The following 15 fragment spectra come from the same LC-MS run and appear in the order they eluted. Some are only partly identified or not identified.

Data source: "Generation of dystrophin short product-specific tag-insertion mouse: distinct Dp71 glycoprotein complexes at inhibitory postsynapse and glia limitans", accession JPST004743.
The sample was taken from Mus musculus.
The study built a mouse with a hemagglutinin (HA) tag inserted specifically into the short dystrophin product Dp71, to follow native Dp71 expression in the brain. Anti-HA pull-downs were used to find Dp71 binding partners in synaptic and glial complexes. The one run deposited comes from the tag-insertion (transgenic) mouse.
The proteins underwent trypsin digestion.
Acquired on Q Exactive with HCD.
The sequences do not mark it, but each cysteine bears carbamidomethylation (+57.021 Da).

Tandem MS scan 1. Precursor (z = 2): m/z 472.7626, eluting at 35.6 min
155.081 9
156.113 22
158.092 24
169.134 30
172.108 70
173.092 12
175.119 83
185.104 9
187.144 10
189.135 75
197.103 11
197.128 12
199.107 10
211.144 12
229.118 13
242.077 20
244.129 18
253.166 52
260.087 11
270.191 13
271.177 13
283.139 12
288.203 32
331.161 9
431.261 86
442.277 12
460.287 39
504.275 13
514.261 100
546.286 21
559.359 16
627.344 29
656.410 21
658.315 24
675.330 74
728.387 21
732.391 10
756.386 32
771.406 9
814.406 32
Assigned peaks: 189.135 is y1, 431.261 is y3, 546.286 is y4, 675.330 is y5, 270.191 is b2, 514.261 is b4, 627.344 is b5, 756.386 is b6, 172.108 is y1-17, 814.406 is y6-17, 253.166 is b2-17, 728.387 is a6, 229.118 is internal DL
Assignment: LREDLER[Methyl] - 0.85
PTMs: methylation on R7; Elemental formula: C39H69N13O14; Mass error: +2.1 ppm; Residues the ladder does not order: L1-R2

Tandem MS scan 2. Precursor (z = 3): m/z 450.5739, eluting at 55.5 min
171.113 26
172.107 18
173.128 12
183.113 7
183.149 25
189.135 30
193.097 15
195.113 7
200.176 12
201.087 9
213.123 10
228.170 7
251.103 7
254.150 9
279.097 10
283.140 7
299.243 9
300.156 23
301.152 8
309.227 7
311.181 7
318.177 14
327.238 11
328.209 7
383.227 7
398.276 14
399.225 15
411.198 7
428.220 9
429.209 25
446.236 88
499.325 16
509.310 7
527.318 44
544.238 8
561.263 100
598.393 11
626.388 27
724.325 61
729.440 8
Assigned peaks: 189.135 is y1, 318.177 is y2, 446.236 is y3, 561.263 is y4, 724.325 is y5, 228.170 is b2, 327.238 is b3, 398.276 is b4, 527.318 is b5, 626.388 is b6, 172.107 is y1-17, 301.152 is y2-17, 429.209 is y3-17, 544.238 is y4-17, 309.227 is b3-18, 509.310 is b5-18, 200.176 is a2, 299.243 is a3, 499.325 is a5, 598.393 is a6, 171.113 is internal VA, 201.087 is internal AE, 251.103 is internal YD-28, 279.097 is internal YD, 300.156 is internal VAE, 399.225 is internal VVAE
Assignment: KVVAEVYDQER[Methyl] - 0.90
PTMs: methylation on R11; Elemental formula: C59H96N16O20; Mass error: +0.9 ppm; Residues the ladder does not order: K1-V2

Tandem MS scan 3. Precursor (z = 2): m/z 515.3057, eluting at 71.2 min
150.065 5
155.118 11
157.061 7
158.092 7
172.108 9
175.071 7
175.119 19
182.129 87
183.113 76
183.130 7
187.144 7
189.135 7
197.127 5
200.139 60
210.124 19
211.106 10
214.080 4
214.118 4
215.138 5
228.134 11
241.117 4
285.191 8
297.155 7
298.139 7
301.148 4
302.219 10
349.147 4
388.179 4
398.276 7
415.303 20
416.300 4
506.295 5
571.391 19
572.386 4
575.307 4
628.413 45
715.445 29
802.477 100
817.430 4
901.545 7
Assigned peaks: 189.135 is y1, 302.219 is y2, 415.303 is y3, 571.391 is y5, 628.413 is y6, 715.445 is y7, 802.477 is y8, 901.545 is y9, 228.134 is b2, 172.108 is y1-17, 285.191 is y2-17, 398.276 is y3-17, 210.124 is b2-18, 211.106 is b2-17, 297.155 is b3-18, 298.139 is b3-17, 200.139 is a2, 506.295 is precursor-18^2+, 157.061 is internal SS-18, 175.071 is internal SS, 214.118 is internal GGV, 301.148 is internal SGGV
Assignment: QVSSGGVLLR[Methyl] - 0.85
PTMs: methylation on R10; Elemental formula: C44H80N14O14; Mass error: -1.0 ppm; Residues the ladder does not order: G6-V7

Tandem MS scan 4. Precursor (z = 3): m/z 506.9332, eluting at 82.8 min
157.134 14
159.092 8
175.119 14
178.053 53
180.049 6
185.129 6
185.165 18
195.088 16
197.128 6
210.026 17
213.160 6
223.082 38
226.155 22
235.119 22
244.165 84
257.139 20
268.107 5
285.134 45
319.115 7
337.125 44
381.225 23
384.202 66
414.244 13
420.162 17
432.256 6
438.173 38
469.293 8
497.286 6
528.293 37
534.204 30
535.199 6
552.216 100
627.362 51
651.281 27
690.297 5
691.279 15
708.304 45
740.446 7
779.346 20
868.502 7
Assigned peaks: 244.165 is y2, 381.225 is y3, 528.293 is y4, 627.362 is y5, 740.446 is y6, 868.502 is y8, 223.082 is b2, 337.125 is b3, 438.173 is b4, 552.216 is b5, 651.281 is b6, 708.304 is b7, 779.346 is b8, 226.155 is y2-18, 319.115 is b3-18, 420.162 is b4-18, 534.204 is b5-18, 690.297 is b7-18, 691.279 is b7-17, 195.088 is a2, 157.134 is internal AI-28, 185.129 is internal AI, 185.165 is internal IV-28, 213.160 is internal IV, 235.119 is internal HP, 257.139 is internal FH-28, 285.134 is internal FH, 384.202 is internal VFH, 497.286 is internal IVFH
Assignment: [Formyl]-GHNTNVGAIVFHPK - 0.90
PTMs: formylation on the N-terminus; Elemental formula: C68H103N21O19; Mass error: +2.5 ppm; Residues the ladder does not order: G1-H2, P13-K14

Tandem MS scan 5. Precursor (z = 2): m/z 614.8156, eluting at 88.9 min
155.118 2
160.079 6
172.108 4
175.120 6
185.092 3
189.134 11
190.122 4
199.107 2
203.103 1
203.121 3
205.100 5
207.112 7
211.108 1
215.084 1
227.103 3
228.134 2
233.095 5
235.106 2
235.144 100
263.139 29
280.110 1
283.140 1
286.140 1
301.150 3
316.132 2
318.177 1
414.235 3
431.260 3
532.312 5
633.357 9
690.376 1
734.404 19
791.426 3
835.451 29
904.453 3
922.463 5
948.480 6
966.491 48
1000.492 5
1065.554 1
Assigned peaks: 189.134 is y1, 318.177 is y2, 431.260 is y3, 532.312 is y4, 633.357 is y5, 734.404 is y6, 835.451 is y7, 966.491 is y8, 1065.554 is y9, 263.139 is b2, 172.108 is y1-17, 301.150 is y2-17, 414.235 is y3-17, 948.480 is y8-18, 235.144 is a2, 185.092 is internal TT-18, 203.103 is internal TT, 205.100 is internal MT-28, 215.084 is internal MT-18, 233.095 is internal MT
Assignment: YVMTTTTLER[Methyl] - 0.70; else YVMTTTTLE[Methyl]R - 0.15
Positional isomers that this scan does not fully resolve.

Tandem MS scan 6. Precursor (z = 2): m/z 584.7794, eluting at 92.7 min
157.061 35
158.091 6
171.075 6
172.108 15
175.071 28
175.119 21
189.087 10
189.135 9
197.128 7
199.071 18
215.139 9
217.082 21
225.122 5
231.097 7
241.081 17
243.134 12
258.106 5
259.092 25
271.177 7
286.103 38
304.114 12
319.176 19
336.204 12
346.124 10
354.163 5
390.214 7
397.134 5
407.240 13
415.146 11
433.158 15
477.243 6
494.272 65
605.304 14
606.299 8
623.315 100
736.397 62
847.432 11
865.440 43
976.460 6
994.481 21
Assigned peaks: 189.135 is y1, 336.204 is y2, 407.240 is y3, 494.272 is y4, 623.315 is y5, 736.397 is y6, 865.440 is y7, 994.481 is y8, 175.071 is b2, 304.114 is b3, 433.158 is b4, 172.108 is y1-17, 319.176 is y2-17, 390.214 is y3-17, 477.243 is y4-17, 605.304 is y5-18, 847.432 is y7-18, 157.061 is b2-18, 286.103 is b3-18, 415.146 is b4-18, 189.087 is internal SE-28, 199.071 is internal SE-18, 215.139 is internal EI-28, 217.082 is internal SE, 225.122 is internal EI-18, 231.097 is internal EE-28, 241.081 is internal EE-18, 243.134 is internal EI, 259.092 is internal EE, 346.124 is internal SEE
Assignment: SSEEIESAFR[Methyl] - 0.85
PTMs: methylation on R10; Elemental formula: C49H77N13O20; Mass error: +3.0 ppm; Residues the ladder does not order: none

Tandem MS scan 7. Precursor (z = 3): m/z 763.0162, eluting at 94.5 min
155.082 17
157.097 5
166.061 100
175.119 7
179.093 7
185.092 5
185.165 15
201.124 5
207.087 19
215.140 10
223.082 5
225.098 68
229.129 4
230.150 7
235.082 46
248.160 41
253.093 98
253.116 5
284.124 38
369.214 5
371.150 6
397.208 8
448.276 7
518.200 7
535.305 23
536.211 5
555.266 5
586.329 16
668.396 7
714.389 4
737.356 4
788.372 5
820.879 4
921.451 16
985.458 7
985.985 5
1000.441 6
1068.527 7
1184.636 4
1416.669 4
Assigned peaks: 248.160 is y2, 448.276 is y4, 535.305 is y5, 985.458 is y9, 166.061 is b1, 253.093 is b2, 536.211 is b5, 230.150 is y2-18, 921.451 is y9-64, 1416.669 is y14-64, 235.082 is b2-18, 518.200 is b5-18, 1000.441 is b11-18, 225.098 is a2, 155.082 is internal PG, 157.097 is internal SP-28, 185.092 is internal SP, 201.124 is internal SL, 215.140 is internal IT, 284.124 is internal PGE, 369.214 is internal ITGP, 397.208 is internal PGEI
Assignment: [Formyl]-HSPGEITGPGGHFM[Oxidation]TSDSSLTK - 0.40

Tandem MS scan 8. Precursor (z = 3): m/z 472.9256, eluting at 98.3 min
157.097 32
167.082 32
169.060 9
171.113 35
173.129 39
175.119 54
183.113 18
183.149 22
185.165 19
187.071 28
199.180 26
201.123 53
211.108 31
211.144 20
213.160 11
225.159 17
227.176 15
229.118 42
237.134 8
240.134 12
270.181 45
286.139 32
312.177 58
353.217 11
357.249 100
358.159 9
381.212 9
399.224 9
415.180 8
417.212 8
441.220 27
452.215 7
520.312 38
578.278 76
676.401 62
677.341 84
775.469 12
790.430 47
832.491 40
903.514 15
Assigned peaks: 175.119 is y1, 312.177 is y2, 441.220 is y3, 578.278 is y4, 677.341 is y5, 790.430 is y6, 903.514 is y7, 229.118 is b2, 358.159 is b3, 415.180 is b4, 211.108 is b2-18, 201.123 is a2, 157.097 is internal GV, 169.060 is internal EG-18, 185.165 is internal VL-28, 187.071 is internal EG, 199.180 is internal LI-28, 213.160 is internal VL, 227.176 is internal LI, 237.134 is internal VH, 270.181 is internal GVL, 286.139 is internal VEG, 399.224 is internal EGVL
Assignment: [Formyl]-TVEGVLIVHEHR - 0.80; else T[Formyl]VEGVLIVHEHR - 0.05
Positional isomers that this scan does not fully resolve.

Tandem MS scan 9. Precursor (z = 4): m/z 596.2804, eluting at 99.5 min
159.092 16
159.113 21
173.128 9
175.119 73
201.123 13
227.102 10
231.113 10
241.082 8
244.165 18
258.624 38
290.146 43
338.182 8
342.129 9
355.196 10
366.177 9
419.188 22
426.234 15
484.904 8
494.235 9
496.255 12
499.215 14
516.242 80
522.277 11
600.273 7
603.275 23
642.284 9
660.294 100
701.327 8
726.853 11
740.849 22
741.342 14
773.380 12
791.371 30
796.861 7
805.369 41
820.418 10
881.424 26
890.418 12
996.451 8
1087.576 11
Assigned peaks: 175.119 is y1, 290.146 is y2, 419.188 is y3, 516.242 is y4, 258.624 is y4^2+, 603.275 is y5, 660.294 is y6, 773.380 is y7, 366.177 is b3, 522.277 is b4, 881.424 is b7, 996.451 is b8, 740.849 is b12^2+, 494.235 is b12^3+, 805.369 is b13^2+, 890.418 is b15^2+, 499.215 is y4-17, 642.284 is y6-18, 796.861 is b13-17^2+, 201.123 is a2, 338.182 is a3, 227.102 is internal PE, 342.129 is internal PED, 355.196 is internal LGSP
Assignment: [Formyl]-SLHRPFDDREAQELGSPEDR - 0.85
PTMs: formylation on the N-terminus; Elemental formula: C99H152N32O37; Mass error: -3.0 ppm; Residues the ladder does not order: S1-H3, P5-D7, R9-Q12

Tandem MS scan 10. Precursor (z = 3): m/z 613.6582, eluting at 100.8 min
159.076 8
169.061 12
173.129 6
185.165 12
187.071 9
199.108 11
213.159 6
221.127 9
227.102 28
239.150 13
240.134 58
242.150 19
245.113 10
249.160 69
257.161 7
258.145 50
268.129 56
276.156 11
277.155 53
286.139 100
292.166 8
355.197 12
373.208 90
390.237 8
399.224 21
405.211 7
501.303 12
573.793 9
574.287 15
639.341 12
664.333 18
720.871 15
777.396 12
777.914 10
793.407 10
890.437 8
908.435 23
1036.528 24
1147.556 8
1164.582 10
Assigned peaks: 276.156 is y2, 373.208 is y3, 501.303 is y4, 793.407 is y6, 908.435 is y7, 1036.528 is y8, 1164.582 is y9, 639.341 is y10^2+, 720.871 is y11^2+, 187.071 is b2, 286.139 is b3, 399.224 is b4, 355.197 is y3-18, 242.150 is y4-18^2+, 1147.556 is y9-17, 573.793 is y9-18^2+, 574.287 is y9-17^2+, 169.061 is b2-18, 268.129 is b3-18, 159.076 is a2, 258.145 is a3, 185.165 is internal VL-28, 199.108 is internal PE-28, 213.159 is internal VL, 227.102 is internal PE, 249.160 is internal LY-28, 257.161 is internal QK, 277.155 is internal LY, 292.166 is internal YK, 390.237 is internal LYL, 405.211 is internal YLQ
Assignment: [Formyl]-GTVLYLQKDEYKPEK - 0.75; else GT[Formyl]VLYLQKDEYKPEK - 0.10
Positional isomers that this scan does not fully resolve.

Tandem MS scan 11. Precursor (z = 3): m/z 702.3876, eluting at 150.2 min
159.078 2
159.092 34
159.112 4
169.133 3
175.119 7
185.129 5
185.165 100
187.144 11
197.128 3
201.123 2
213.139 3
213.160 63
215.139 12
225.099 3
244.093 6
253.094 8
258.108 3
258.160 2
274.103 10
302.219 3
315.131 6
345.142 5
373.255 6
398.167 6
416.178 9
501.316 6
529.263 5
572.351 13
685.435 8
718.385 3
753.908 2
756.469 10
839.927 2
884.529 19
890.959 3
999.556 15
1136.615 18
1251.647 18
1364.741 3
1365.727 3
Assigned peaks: 302.219 is y2, 373.255 is y3, 501.316 is y4, 572.351 is y5, 685.435 is y6, 756.469 is y7, 884.529 is y8, 999.556 is y9, 1136.615 is y10, 1251.647 is y11, 718.385 is y13^2+, 753.908 is y14^2+, 839.927 is y16^2+, 213.160 is b2, 185.165 is a2, 159.078 is internal TG, 185.129 is internal AL, 187.144 is internal IT-28, 197.128 is internal IT-18, 215.139 is internal IT, 225.099 is internal DH-28, 244.093 is internal DQ, 253.094 is internal DH, 258.108 is internal DAA, 274.103 is internal TGD, 315.131 is internal DQA, 345.142 is internal TGDA
Assignment: IVITGDAALDHDQALAQAIR[Methyl] - 0.65

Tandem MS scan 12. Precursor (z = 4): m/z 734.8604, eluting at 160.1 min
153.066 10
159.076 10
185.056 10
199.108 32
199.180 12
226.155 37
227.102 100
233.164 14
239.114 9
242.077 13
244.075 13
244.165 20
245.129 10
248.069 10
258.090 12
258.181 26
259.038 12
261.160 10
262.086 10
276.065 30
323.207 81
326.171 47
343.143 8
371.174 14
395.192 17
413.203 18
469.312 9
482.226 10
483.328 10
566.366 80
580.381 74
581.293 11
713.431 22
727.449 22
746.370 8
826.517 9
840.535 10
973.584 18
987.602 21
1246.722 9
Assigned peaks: 244.165 is y2, 469.312 is y4, 566.366 is y5, 713.431 is y6, 826.517 is y7, 973.584 is y8, 1246.722 is y11, 276.065 is b2, 226.155 is y2-18, 248.069 is a2, 323.207 is internal PPK, 371.174 is internal PCI
Assignment: DCGCKPCICTVPE[Methyl]VSSVFIFPPKPK - 0.25; else DCGCK[Methyl]PCICTVPEVSSVFIFPPKPK - 0.10
Positional isomers that this scan does not fully resolve.

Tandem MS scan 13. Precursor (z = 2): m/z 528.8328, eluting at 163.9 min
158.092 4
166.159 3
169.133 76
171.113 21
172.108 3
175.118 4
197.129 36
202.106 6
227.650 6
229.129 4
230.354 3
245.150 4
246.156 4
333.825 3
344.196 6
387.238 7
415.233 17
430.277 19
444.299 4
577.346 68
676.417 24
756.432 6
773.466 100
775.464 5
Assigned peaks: 246.156 is y2, 430.277 is y4, 577.346 is y5, 676.417 is y6, 773.466 is y7, 387.238 is y7^2+, 171.113 is b2, 172.108 is y1-17, 229.129 is y2-17, 169.133 is internal PV-28, 197.129 is internal PV, 344.196 is internal PVF, 415.233 is internal PVFA
Assignment: GLIPVFALGR[Methyl] - 0.80

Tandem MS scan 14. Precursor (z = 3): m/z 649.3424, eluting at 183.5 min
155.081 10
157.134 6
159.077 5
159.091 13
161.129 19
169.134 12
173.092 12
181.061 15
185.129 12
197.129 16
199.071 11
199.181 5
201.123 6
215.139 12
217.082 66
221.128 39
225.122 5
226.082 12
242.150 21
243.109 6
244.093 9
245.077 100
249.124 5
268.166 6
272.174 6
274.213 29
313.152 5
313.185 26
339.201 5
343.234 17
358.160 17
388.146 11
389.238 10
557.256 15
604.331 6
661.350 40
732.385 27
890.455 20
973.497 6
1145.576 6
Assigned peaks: none
Assignment: unassigned

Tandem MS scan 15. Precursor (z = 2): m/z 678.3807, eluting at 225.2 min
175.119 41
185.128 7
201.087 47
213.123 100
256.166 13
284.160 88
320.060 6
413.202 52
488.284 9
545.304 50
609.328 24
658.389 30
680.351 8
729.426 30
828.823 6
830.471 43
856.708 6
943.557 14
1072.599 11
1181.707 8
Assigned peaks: 175.119 is y1, 488.284 is y4, 545.304 is y5, 658.389 is y6, 729.426 is y7, 830.471 is y8, 943.557 is y9, 1072.599 is y10, 213.123 is b2, 284.160 is b3, 413.202 is b4, 609.328 is b6-18, 185.128 is a2, 256.166 is a3, 201.087 is internal AE
Assignment: [Formyl]-LAAELTALGALER - 0.90
PTMs: formylation on the N-terminus; Elemental formula: C59H102N16O20; Mass error: +0.9 ppm; Residues the ladder does not order: L1-A2, A10-E12